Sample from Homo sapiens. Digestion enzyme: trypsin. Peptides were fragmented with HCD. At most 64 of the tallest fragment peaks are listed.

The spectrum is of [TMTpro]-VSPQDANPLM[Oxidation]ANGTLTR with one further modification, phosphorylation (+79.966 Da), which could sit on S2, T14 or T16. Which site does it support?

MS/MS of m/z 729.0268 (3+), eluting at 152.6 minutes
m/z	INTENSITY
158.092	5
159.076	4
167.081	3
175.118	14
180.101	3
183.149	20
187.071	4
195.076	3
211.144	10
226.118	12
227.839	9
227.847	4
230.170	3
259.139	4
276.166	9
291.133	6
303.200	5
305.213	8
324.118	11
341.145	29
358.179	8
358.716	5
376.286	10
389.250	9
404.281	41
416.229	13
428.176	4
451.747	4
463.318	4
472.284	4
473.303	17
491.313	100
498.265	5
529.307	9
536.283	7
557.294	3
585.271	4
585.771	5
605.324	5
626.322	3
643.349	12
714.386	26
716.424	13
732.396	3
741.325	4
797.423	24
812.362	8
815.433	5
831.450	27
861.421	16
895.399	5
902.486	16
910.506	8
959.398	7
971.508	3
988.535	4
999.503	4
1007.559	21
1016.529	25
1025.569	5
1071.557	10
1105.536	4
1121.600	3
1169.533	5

The modified residue is T14: [TMTpro]-VSPQDANPLM[Oxidation]ANGT[Phospho]LTR. Checked against y2 at 276.166 and y3 at 389.250: T14 fits, no fit for T16. b2 at 491.313, b5 at 831.450 and b7 at 1016.529 can be matched with the modification on T14, but not with it on S2.

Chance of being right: 0.99
Matched peaks: y1-NH3 158.092; int DA-CO 159.076; y1 175.118; int PL-CO 183.149; int DA 187.071; int PL 211.144; int PQ 226.118; y2-NH3 259.139; y2 276.166; whole tag 305.213; int PQD 341.145; int PLM[Oxidation] 358.179; a1 376.286; y3 389.250; b1 404.281; int SPQD 428.176; a2 463.318; y4-H3PO4 472.284; b2-H2O 473.303; b2 491.313; y5-H3PO4 529.307; y10-H3PO4^2+ 536.283; y10^2+ 585.271; y10^2+ iso1 585.771; y6-H3PO4 643.349; y7-H3PO4 714.386; b4 716.424; y6 741.325; y7 812.362; b5 831.450; y8-H3PO4 861.421; y8-CH4SO 895.399; b6 902.486; y8 959.398; a7 988.535; b7-NH3 999.503; b7 1016.529; y10-H3PO4 1071.557; y10-CH4SO 1105.536; y10 1169.533